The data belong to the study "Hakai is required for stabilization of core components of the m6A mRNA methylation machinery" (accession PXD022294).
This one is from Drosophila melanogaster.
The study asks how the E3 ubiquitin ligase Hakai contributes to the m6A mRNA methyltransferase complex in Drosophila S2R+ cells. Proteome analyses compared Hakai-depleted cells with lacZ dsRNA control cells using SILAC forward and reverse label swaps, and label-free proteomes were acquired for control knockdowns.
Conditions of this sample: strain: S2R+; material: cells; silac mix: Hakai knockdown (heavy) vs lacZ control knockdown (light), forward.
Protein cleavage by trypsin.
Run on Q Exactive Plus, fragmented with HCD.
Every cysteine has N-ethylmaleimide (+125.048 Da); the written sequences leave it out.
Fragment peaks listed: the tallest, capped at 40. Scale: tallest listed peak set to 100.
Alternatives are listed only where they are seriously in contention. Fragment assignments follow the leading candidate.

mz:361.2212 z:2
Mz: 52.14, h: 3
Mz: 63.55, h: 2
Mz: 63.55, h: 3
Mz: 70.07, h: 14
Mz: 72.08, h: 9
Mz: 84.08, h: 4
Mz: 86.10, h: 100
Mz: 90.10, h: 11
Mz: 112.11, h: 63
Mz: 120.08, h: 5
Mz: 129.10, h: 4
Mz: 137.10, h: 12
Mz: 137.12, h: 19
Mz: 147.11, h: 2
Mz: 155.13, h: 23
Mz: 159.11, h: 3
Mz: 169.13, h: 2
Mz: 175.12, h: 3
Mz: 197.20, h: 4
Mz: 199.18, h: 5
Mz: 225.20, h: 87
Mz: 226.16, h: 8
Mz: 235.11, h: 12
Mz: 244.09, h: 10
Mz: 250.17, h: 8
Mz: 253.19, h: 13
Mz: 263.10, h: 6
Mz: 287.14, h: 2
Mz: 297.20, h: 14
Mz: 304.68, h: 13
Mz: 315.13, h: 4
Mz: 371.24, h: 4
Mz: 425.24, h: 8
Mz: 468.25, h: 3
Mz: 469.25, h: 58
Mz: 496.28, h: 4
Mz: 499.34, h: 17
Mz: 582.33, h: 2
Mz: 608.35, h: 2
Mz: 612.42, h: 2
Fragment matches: none
Possible identities: no reliable match
Precursor neutral mass: 720.428 Da